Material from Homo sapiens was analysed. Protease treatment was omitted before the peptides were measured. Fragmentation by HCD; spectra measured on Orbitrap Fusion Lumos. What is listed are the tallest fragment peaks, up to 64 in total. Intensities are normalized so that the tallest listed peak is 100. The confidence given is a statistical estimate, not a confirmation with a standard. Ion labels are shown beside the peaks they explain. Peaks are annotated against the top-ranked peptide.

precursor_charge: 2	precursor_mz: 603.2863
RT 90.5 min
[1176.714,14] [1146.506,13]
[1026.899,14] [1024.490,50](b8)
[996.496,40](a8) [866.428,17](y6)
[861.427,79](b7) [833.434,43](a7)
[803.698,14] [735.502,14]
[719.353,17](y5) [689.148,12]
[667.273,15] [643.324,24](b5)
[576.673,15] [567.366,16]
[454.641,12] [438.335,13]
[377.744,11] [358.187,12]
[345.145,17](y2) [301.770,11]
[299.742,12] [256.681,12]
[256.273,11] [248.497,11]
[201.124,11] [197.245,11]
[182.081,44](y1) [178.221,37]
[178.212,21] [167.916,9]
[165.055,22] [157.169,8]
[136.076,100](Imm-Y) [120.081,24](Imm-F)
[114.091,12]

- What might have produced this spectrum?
  [Gln->pyro-Glu]-QEVFRFAYY
Probability correct: 99%
Not ruled out: none in contention

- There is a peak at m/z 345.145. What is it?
  m/z 345.145 is identified as y2, representing the last 2 residues (YY), charge 1+.

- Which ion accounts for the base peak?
  The identity of the m/z 136.076 peak is Imm-Y: the immonium ion of tyrosine.

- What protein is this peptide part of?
  Gamma-secretase subunit APH-1A (APH1A, Q96BI3), residues 83 to 91.

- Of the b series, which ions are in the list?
  b5, b7 and b8.